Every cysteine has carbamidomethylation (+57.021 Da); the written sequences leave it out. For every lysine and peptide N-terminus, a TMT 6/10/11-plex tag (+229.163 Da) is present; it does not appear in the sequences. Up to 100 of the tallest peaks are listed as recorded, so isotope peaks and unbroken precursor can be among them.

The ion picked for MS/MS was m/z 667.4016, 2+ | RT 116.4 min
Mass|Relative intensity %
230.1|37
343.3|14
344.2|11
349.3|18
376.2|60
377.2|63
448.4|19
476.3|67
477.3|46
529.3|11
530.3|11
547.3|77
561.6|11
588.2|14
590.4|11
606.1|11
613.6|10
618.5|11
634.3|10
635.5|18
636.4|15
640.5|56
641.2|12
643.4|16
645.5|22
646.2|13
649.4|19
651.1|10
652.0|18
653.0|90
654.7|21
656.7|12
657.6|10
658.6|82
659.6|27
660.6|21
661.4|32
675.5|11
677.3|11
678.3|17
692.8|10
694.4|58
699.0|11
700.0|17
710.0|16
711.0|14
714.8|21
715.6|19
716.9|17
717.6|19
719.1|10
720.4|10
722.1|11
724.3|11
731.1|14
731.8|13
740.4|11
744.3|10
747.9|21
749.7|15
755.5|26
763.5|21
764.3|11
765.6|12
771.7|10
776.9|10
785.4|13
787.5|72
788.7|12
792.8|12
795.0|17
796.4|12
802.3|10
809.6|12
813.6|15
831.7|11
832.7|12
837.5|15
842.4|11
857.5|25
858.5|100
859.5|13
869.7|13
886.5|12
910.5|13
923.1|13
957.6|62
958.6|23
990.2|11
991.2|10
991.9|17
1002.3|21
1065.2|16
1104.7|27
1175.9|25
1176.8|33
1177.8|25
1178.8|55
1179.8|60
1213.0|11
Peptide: FVAFYTK
How sure: secure
Mods: only the fixed ones
Calculated mass: 1332.7848 Da
Intensity explained: 38%
Cleavages seen: 6 of 6
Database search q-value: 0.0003
Species: Homo sapiens
Measured neutral mass: 1332.789 Da
Fragment assignments: y1 = 376.2; y2 = 477.3; y3 = 640.5; y4 = 787.5; y5 = 858.5; y6 = 957.6; b1 = 377.2; b2 = 476.3; b3 = 547.3; b4 = 694.4; b5 = 857.5; b3-H2O = 529.3; a1 = 349.3; a2 = 448.4; precursor-H2O²⁺ = 658.6; y5 iso1 = 859.5; y6 iso1 = 958.6

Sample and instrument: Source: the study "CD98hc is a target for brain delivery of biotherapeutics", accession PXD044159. Sample species: Homo sapiens. Brain capillaries lysed in DDM buffer, sonicated, reduced/alkylated, TCA-precipitated, LysC/trypsin digested, TMT 10-plex labelled, pooled, high-pH reversed-phase fractionated into 8 fractions; LC-MS2/MS3 on Orbitrap Fusion. The proteins were cleaved with trypsin. The instrument was Orbitrap Fusion, and the fragmentation method was CID. Fragment m/z values are accurate only to about 0.5.